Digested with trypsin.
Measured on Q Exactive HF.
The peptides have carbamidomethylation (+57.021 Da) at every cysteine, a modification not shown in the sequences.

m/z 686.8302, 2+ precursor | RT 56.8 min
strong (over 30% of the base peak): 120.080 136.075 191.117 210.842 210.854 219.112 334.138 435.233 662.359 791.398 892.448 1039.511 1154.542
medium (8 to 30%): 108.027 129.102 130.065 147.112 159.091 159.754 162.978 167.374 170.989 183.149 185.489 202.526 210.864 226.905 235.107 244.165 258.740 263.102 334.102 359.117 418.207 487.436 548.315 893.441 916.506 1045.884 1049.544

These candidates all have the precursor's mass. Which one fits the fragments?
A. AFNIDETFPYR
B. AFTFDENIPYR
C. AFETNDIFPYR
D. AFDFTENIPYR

Chosen: D (AFDFTENIPYR).

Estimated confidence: firm, 99%
Assigned peaks: 435.23: y_3 +PYR, 548.32: y_4 +I, 662.36: y_5 +N, 791.40: y_6 +E, 892.45: y_7 +T, 1039.51: y_8 +F, 1154.54: y_9 +D, 219.11: b_2 +AF, 334.14: b_3 +D, 418.21: y_3-NH3, 191.12: a_2, 235.11: internal-FD-CO, 263.10: internal-FD, 120.08: immonium F, 136.08: immonium Y